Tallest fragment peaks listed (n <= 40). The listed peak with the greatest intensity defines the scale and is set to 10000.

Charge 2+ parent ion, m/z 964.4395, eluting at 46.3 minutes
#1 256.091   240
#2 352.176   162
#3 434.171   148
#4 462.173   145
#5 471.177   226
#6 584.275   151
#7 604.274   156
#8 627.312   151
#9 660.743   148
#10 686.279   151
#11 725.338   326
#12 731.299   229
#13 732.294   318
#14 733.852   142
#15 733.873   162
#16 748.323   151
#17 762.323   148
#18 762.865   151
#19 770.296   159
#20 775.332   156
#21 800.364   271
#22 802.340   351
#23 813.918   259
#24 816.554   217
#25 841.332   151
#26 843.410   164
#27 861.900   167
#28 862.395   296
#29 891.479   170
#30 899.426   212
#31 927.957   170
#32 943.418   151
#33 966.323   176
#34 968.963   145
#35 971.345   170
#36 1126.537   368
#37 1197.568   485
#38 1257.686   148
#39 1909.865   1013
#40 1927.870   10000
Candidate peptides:
1. MGDTGPTAADLVNTLDHAE | 85%
Mass error: +0.8 ppm; Matched intensity: 70%; Backbone bonds with an ion: 5 of 18; Source protein: Ribosomal RNA small subunit methyltransferase H (rsmH, B8H0A2); Residues: 120-138; Organism: Caulobacter vibrioides; Neutral mass: 1926.864 Da; Cleavage: one end was not made by the enzyme; Stretches of unproven order: M1-G5, P6-A8, D10-T14, D16-E19
Ions assigned: 471.177 -> y4, 584.275 -> y5, 1126.537 -> y10, 1197.568 -> y11, 733.852 -> y14^2, 462.173 -> b5, 731.299 -> b8, 802.340 -> b9, 725.338 -> y14-NH3^2, 861.900 -> y17-NH3^2, 434.171 -> a5, 1927.870 -> precursor, 862.395 -> y17-NH3^2 13C

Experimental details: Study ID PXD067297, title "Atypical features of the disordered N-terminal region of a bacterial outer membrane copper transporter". The origin of the sample is Caulobacter vibrioides NA1000. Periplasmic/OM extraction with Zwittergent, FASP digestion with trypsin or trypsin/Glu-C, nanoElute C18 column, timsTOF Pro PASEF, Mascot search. Conditions of this sample: strain: NA1000; medium: PYE. Digestion of the proteins employed trypsin. Mass spectrometer: timsTOF Pro.